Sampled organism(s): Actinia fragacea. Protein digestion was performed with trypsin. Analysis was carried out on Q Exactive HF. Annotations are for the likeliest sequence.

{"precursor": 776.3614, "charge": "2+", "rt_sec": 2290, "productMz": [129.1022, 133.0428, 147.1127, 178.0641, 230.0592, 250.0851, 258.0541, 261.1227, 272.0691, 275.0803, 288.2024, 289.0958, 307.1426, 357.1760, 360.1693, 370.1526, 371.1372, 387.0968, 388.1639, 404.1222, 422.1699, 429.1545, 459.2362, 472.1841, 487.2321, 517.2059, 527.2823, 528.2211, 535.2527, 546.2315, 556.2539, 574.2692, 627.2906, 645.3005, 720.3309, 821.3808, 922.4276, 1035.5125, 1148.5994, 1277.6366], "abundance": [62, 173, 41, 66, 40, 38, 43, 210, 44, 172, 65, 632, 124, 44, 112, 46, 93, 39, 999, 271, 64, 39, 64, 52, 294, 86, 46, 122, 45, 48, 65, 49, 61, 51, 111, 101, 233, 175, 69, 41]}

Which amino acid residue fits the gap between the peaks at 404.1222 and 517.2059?
Peak-to-peak difference 113.0837; matches leucine or isoleucine (L/I), residue mass 113.0841.

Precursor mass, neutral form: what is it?
The m/z less the proton mass (1.00728), all multiplied by 2, is 1550.708 Da.

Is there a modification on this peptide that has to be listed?
Yes. To be listed: carbamidomethylation on C1 and carbamidomethylation on C12.

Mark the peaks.
| m/z | ion |
|---|---|
| 404.12 | b3 |
| 922.43 | y8 |
| 1035.51 | y9 |
| 133.04 | a1 |
| 275.08 | b2 |
| 307.14 | y2 |
| 720.33 | y6 |
| 821.38 | y7 |
| 517.21 | b4 |
| 1148.60 | y10 |
| 422.17 | y3 |
| 129.10 | y1-H2O |
| 645.30 | y5-H2O |
| 535.25 | y4 |
| 357.18 | NEL internal |
| 258.05 | b2-NH3 |
| 1277.64 | y11 |
| 147.11 | y1 |
| 387.10 | b3-NH3 |

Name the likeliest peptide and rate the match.
C[Carbamidomethyl]NELLTTGQLDC[Carbamidomethyl]K [0.99]